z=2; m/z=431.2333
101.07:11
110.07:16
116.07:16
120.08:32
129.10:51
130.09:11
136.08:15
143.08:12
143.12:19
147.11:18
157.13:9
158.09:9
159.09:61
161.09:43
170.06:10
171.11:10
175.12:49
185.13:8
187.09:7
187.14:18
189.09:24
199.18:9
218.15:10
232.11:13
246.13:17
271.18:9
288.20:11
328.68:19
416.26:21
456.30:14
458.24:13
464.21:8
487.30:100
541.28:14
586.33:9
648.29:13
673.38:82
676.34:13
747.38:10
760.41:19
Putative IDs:
1) TSWAQIR (firm)
Modifications: none
Error: +1.9 ppm
Order not shown by the fragments: none
Marked peaks: [(175.12, "y1"), (288.20, "y2"), (416.26, "y3"), (487.30, "y4"), (673.38, "y5"), (760.41, "y6"), (189.09, "b2"), (158.09, "y1-NH3"), (271.18, "y2-NH3"), (328.68, "y5-NH3++"), (161.09, "a2"), (101.07, "imm. Q"), (159.09, "imm. W")]

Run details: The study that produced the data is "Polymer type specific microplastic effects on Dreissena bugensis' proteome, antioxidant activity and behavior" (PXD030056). Source organism: Dreissena rostriformis bugensis. Sample conditions: material: digestive gland. The proteins were cleaved with trypsin. For these measurements the instrument was Q Exactive HF-X.